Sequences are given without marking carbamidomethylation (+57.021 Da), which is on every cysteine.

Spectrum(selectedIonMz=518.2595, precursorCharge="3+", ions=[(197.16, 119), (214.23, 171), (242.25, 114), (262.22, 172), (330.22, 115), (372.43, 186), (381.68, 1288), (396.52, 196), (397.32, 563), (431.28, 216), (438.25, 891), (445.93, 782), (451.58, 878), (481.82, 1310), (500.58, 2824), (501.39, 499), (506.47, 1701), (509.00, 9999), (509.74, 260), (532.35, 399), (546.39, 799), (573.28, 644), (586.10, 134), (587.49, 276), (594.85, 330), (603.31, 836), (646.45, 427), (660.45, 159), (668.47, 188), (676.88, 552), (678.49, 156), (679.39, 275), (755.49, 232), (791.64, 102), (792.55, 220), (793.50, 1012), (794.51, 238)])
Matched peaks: 381.68 -> y6++; 438.25 -> y7++; 451.58 -> y11+++; 481.82 -> y8++; 546.39 -> y9++; 573.28 -> b5-H2O+; 603.31 -> y10++; 676.88 -> y11++
Peptide: EAFNESIPHTIER(+10), probability 0.50 / EAFNESIPHTLER(+10), probability 0.50
I/L variants: identical fragment masses.
Measured neutral mass: 1551.757 Da

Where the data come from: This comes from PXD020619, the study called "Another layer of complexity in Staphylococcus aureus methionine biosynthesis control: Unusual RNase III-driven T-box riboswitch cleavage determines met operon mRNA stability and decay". The sample comes from Staphylococcus aureus subsp. aureus str. Newman. Sample details: strain: Newman; material: cells; medium: chemically defined medium without methionine; treatment: methionine addition after methionine deprivation; dose: 10 mM methionine. Enzymatic digestion was performed using trypsin. Fragment m/z values are accurate only to about 0.5.